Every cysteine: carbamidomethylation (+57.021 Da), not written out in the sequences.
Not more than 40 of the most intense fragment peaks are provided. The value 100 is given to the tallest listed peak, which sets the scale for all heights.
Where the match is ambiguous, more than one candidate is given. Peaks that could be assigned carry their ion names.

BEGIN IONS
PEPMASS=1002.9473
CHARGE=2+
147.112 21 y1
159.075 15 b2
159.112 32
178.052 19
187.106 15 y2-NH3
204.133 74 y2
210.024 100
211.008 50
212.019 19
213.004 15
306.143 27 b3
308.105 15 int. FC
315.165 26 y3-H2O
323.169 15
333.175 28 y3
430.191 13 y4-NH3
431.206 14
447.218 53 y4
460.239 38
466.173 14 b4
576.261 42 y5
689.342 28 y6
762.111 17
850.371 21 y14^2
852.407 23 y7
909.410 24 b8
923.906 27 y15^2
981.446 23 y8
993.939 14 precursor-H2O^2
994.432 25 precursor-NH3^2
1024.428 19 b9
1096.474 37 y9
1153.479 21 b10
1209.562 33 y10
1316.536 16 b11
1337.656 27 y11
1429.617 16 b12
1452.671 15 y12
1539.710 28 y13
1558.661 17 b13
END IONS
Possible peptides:
#1 SAFCSDKLDEYLENEGK - confident, 99%
Modified residues: only the fixed ones
Theoretical neutral mass: 2003.8782 Da
Precursor mass error: +0.9 ppm
Matched intensity: 71%
Bonds covered: 15 of 16
Source protein: MAX gene-associated protein (Mga, A2AWL7)
Protein's organism: Mus musculus
Residues whose order the peaks leave open: S1-A2

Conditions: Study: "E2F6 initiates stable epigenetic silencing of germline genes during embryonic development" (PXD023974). The sample was obtained from Mus musculus. Experimental condition: strain: E14TG2a embryonic stem cells; material: nuclear extract; genotype: 3xHA-E2F6 expressing; treatment: anti-HA immunoprecipitation. Spectrometer: Q Exactive Plus.